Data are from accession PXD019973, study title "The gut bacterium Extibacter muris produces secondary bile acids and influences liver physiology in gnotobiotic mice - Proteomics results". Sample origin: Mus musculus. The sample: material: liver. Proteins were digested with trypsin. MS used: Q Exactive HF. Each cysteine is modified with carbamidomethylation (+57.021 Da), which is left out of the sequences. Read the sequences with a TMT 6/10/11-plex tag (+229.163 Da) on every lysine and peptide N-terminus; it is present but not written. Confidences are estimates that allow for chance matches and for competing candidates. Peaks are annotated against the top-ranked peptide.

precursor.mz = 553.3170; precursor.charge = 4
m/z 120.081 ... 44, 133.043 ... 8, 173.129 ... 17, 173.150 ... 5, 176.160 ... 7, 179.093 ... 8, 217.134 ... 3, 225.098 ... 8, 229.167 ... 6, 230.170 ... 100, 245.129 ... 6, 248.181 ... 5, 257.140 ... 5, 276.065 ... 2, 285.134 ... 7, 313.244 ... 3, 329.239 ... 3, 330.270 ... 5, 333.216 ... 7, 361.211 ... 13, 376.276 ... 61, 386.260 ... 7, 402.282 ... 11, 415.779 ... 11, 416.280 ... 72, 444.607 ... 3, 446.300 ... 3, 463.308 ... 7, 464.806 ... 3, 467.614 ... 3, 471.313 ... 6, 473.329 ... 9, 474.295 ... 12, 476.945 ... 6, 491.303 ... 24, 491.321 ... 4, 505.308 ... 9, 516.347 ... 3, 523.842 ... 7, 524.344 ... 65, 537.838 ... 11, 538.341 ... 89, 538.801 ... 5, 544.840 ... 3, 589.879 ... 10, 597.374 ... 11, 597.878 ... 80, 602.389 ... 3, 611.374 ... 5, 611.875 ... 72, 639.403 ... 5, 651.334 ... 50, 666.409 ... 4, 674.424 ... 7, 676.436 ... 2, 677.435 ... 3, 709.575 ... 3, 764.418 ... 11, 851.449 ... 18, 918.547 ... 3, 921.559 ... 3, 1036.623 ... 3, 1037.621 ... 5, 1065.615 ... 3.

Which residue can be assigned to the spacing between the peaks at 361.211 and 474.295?
Between the peaks lies a gap of 113.084, matching leucine or isoleucine (L/I), for which the residue mass is 113.084.

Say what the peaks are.
376.28 (y1), 491.30 (y2), 651.33 (y3), 764.42 (y4), 851.45 (y5), 361.21 (b1), 474.30 (b2), 416.28 (b3++), 464.81 (b4++), 538.34 (b5++), 611.88 (b6++), 333.22 (a1), 446.30 (a2), 217.13 (PF-CO internal), 225.10 (HS internal), 245.13 (PF internal), 257.14 (FH-CO internal), 276.07 (CD internal), 285.13 (FH internal), 602.39 (KPF internal), 120.08 (immonium F), 133.04 (immonium C(cam)), 230.17 (intact tag)

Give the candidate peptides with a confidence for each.
MIKPFFHSLCDK
Assignment confidence: secure
Could also be: none

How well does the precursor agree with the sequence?
A theoretical m/z of 553.3163 puts the error at +1.3 ppm.

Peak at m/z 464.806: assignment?
The identity of the m/z 464.806 peak is b4++: the first 4 residues (MIKP), charge 2+.

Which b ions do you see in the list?
b1, b2, b3, b4, b5 and b6.